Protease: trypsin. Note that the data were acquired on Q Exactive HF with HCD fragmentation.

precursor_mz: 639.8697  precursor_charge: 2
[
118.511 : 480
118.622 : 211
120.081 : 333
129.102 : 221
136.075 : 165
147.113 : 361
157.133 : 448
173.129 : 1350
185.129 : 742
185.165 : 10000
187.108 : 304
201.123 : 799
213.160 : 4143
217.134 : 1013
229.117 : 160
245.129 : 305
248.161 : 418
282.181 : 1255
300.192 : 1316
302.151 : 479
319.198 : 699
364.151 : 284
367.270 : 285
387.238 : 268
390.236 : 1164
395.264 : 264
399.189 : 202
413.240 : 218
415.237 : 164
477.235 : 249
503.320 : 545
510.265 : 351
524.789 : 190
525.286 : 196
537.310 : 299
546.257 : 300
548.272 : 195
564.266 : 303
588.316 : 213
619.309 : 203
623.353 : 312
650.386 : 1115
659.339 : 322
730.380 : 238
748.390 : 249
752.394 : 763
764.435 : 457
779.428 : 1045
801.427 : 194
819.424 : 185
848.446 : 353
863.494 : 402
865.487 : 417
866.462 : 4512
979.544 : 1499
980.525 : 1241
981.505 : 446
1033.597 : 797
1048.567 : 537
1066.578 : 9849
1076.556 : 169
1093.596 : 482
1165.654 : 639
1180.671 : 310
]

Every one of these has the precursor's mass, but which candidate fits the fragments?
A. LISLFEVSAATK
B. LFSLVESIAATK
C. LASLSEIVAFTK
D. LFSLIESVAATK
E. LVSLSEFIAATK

E.

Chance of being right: 99%
Marked peaks:
F immonium: 120.08
y1-H2O: 129.10
y1: 147.11
internal SL-CO: 173.13
a2: 185.17
internal VS: 187.11
internal SL: 201.12
b2: 213.16
y2: 248.16
b3-H2O: 282.18
b3: 300.19
y3: 319.20
internal SEF: 364.15
y4: 390.24
b4-H2O: 395.26
internal LSEF: 477.24
y5: 503.32
y10-H2O(2+): 524.79
y10-H2O(2+) 13C: 525.29
y6: 650.39
y7: 779.43
y8-H2O: 848.45
y8: 866.46
y9: 979.54
y10-H2O: 1048.57
y10: 1066.58
y11: 1165.65
Probably co-isolated: LALDLEIATYR (2+, m/z 639.36): b2 185.13, b4 413.24, y4 510.27, y5 623.35, y6 752.39, y9 1093.60